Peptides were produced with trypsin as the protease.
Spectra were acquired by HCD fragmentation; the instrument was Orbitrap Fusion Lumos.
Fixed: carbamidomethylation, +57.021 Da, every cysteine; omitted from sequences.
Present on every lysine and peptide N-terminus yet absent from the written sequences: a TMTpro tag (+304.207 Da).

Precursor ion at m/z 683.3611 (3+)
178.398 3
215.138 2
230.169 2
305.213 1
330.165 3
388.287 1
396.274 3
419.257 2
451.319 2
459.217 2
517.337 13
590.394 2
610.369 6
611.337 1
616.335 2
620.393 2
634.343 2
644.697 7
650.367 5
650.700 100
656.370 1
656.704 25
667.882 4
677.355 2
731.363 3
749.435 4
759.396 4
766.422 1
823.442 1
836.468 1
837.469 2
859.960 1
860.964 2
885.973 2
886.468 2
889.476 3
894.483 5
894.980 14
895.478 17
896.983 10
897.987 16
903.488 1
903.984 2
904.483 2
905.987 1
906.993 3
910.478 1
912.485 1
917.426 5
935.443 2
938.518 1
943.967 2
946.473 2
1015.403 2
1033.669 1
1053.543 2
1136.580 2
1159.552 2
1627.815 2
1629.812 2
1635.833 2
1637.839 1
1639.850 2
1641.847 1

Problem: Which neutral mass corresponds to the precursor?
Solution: Taking the proton mass 1.00728 off the m/z and then multiplying by 3 gives 2047.061 Da.

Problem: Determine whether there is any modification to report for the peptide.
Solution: Yes, this peptide carries phosphorylation on S3.

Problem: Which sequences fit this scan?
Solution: {"NQS[+79.9663]DADLEALRK": "almost certain, 99%"}

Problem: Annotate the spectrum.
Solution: 451.319: y1; 396.274: y4 2+; 1033.669: y6; 517.337: y6 2+; 610.369: y8 2+; 667.882: y9 2+; 1629.812: y11; 419.257: b1; 1015.403: b6; 590.394: y2-NH3; 766.422: y11-H3PO4 2+; 616.335: b3-H3PO4; 731.363: b4-H3PO4; 917.426: b6-H3PO4; 1159.552: b8-H3PO4; 650.700: prec-H3PO4 3+; 677.355: prec-H2O 3+; 305.213: whole tag

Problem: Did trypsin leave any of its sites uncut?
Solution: The number of missed sites is 1: after R11.

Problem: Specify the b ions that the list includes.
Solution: b1 and b6.

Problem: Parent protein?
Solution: Apoptosis-stimulating of p53 protein 2 (TP53BP2, Q13625), residues 712 to 723.

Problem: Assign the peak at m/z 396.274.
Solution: Ion y4 2+ is the peak at m/z 396.274: the last 4 residues (ALRK), charge 2+.